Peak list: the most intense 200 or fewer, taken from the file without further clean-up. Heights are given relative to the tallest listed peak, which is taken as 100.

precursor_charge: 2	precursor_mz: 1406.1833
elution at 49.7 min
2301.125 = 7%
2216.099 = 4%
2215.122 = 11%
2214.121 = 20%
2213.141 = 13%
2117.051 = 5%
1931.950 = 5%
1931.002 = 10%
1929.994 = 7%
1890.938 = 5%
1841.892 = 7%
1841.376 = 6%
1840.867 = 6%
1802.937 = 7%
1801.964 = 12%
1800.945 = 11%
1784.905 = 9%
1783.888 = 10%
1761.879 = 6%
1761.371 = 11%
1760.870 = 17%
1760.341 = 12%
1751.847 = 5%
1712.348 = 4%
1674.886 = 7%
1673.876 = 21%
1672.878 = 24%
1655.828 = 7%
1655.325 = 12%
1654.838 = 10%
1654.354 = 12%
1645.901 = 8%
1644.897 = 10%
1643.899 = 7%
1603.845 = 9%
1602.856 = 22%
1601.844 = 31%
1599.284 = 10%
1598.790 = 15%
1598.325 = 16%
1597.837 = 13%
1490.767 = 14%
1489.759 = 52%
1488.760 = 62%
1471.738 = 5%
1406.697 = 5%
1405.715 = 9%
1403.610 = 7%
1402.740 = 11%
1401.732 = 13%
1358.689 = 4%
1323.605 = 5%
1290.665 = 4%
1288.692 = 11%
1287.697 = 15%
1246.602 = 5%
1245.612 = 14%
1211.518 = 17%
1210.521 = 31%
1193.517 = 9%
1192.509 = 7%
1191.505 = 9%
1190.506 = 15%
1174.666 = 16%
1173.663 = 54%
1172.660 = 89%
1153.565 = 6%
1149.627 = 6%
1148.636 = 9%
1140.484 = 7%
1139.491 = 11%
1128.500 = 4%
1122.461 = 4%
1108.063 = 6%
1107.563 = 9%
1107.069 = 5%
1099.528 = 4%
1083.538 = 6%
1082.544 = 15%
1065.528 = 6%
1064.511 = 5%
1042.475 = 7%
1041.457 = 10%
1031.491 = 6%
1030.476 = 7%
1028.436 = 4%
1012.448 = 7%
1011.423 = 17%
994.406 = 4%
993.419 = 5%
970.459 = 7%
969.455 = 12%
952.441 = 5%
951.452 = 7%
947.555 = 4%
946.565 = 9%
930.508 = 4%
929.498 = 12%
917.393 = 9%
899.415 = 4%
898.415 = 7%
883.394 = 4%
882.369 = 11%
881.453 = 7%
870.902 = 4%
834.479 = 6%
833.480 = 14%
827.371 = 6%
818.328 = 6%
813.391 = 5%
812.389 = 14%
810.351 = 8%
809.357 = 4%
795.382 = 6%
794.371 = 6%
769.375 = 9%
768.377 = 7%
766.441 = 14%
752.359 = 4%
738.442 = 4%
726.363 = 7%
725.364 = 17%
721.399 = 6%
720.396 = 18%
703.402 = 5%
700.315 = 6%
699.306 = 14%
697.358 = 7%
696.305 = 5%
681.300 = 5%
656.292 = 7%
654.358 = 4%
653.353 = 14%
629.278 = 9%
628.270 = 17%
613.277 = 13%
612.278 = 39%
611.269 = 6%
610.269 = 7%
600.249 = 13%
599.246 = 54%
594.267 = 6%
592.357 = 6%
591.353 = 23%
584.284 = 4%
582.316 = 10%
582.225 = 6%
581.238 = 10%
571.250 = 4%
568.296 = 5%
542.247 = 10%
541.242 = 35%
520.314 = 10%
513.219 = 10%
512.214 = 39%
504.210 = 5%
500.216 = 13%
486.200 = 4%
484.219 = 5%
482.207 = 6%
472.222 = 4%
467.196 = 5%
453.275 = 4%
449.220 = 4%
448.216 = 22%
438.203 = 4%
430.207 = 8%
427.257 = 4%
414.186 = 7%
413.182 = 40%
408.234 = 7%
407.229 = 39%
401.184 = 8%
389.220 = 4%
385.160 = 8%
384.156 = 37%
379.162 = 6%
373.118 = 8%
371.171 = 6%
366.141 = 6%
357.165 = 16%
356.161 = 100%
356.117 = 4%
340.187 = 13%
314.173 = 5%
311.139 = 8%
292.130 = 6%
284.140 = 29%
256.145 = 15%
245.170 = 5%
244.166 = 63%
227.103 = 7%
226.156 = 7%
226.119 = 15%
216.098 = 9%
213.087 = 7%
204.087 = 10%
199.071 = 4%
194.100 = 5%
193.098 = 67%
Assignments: 244.17 (y2); 407.23 (y3); 520.31 (y4); 591.35 (y5); 720.40 (y6); 833.48 (y7); 946.57 (y8); 1172.66 (y10); 1287.70 (y11); 1401.73 (y12); 1488.76 (y13); 1601.84 (y14); 1672.88 (y15); 1800.95 (y16); 1929.99 (y17); 2213.14 (y19); 1107.07 (y19 2+); 384.16 (b2); 512.21 (b3); 599.25 (b4); 696.31 (b5); 882.37 (b6); 1011.42 (b7); 1139.49 (b8); 1210.52 (b9); 1323.61 (b10); 226.16 (y2-H2O); 389.22 (y3-H2O); 1471.74 (y13-NH3); 366.14 (b2-H2O); 581.24 (b4-H2O); 582.23 (b4-NH3); 993.42 (b7-H2O); 994.41 (b7-NH3); 1122.46 (b8-NH3); 193.10 (a1); 356.16 (a2); 484.22 (a3); 571.25 (a4); 213.09 (internal DP); 216.10 (internal QS); 227.10 (internal PE); 256.15 (internal PW-CO); 284.14 (internal PW); 292.13 (internal YQ); 314.17 (internal LEA); 340.19 (internal PEL); 371.17 (internal SPW); 379.16 (internal YQS); 413.18 (internal PWE); 427.26 (internal LLEA); 453.28 (internal PELL); 500.22 (internal SPWE); 541.24 (internal PWEQ); 582.32 (internal PELLE); 612.28 (internal PWEQA); 653.35 (internal PELLEA); 725.36 (internal PWEQAI); 194.10 (a1 13C); 245.17 (y2 13C); 357.17 (a2 13C); 385.16 (b2 13C); 408.23 (y3 13C); 414.19 (internal PWE 13C); 513.22 (b3 13C); 542.25 (internal PWEQ 13C); 592.36 (y5 13C); 600.25 (b4 13C); 613.28 (internal PWEQA 13C); 654.36 (internal PELLEA 13C); 721.40 (y6 13C); 726.36 (internal PWEQAI 13C); 834.48 (y7 13C); 1107.56 (y19 2+ 13C); 1108.06 (y19 2+ 13C2); 1173.66 (y10 13C); 1174.67 (y10 13C2); 1211.52 (b9 13C); 1288.69 (y11 13C); 1402.74 (y12 13C); 1489.76 (y13 13C); 1490.77 (y13 13C2); 1602.86 (y14 13C); 1673.88 (y15 13C); 1674.89 (y15 13C2); 1931.00 (y17 13C)
Top hit: (cam)-YYQSPWEQAISNDPELLEALYPK, fair, 75%
Precursor neutral mass: 2810.352 Da

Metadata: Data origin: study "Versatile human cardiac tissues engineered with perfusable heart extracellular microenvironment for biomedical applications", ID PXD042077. Biological source: Sus scrofa domesticus. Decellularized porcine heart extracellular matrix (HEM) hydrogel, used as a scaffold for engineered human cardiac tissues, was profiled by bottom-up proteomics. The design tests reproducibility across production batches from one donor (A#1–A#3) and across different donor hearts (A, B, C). Sample details: material: decellularized heart extracellular matrix hydrogel. The sample was digested using trypsin. Instrument: Q Exactive HF (fragmentation by HCD).